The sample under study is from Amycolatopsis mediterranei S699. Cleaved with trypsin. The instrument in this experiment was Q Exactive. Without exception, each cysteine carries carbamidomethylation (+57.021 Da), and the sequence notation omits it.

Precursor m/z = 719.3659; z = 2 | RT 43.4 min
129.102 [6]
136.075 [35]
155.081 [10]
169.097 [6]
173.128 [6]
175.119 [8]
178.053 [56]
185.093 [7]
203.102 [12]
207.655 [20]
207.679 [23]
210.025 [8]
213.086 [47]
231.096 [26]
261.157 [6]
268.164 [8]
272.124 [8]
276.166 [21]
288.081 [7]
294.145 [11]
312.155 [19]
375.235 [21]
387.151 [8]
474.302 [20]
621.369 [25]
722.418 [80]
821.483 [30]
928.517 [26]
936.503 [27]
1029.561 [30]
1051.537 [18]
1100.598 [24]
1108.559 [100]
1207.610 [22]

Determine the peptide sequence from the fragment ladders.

The precursor's neutral mass is 1436.717 Da, given m/z 719.3659 and charge 2+.

Starting from water plus a proton (19.018), the y series reads from the C-terminus:
y1 175.119: +156.101 = R
y2 276.166: +101.047 = T
y3 375.235: +99.069 = V
y4 474.302: +99.067 = V
y5 621.369: +147.067 = F
y6 722.418: +101.049 = T
y7 821.483: +99.065 = V
y8 936.503: +115.020 = D
y9 1051.537: +115.034 = D
y10 1108.559: +57.022 = G
End of the y ladder to MH+: 329.17 = a stretch that the mass alone does not identify

The steps fix (329.17 Da)GDDVTFVVTR, where a mass stands for residues that they leave open.

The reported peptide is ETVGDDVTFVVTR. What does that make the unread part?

329.17 = ETV (calculated 329.159)
Total: 1436.715 Da calculated, 1436.717 Da from the precursor.

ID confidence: high
Fragment matches:
mz,ion
175.119,y1
203.102,a2
213.086,b2-H2O
231.096,b2
272.124,int VGD
276.166,y2
288.081,int GDD
312.155,b3-H2O
375.235,y3
387.151,int VGDD
474.302,y4
621.369,y5
722.418,y6
821.483,y7
936.503,y8
1051.537,y9
1108.559,y10